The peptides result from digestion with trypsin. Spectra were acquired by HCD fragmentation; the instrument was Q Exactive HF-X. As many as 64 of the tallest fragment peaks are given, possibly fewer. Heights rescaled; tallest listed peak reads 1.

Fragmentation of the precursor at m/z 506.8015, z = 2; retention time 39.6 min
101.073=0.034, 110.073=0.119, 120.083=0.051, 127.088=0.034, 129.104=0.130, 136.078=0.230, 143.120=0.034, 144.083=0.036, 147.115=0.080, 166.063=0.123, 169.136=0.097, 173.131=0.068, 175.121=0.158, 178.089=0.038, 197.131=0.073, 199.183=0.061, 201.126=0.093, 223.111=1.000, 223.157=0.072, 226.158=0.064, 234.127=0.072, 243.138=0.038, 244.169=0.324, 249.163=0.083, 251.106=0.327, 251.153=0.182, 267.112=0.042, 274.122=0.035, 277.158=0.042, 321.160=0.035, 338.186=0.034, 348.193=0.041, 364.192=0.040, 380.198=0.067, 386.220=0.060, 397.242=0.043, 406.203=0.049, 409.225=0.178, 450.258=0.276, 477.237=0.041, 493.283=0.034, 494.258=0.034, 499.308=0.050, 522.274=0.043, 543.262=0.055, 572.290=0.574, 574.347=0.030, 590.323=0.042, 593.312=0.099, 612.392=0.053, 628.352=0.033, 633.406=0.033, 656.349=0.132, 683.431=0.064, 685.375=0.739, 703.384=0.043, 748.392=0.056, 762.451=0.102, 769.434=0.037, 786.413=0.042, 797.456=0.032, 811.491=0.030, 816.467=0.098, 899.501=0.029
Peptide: ILAD(+57.02)WLPK (confidence 25%) or (+57.02)-ILADWLPK (confidence 10%)
The fragments leave the site open.
Neutral mass: 1011.588 Da
Peak assignments for the first candidate: 147.115 (y1), 244.169 (y2), 450.258 (y7(2+)), 656.349 (b5), 769.434 (b6), 129.104 (y1-18), 226.158 (y2-18), 199.183 (a2), 628.352 (a5)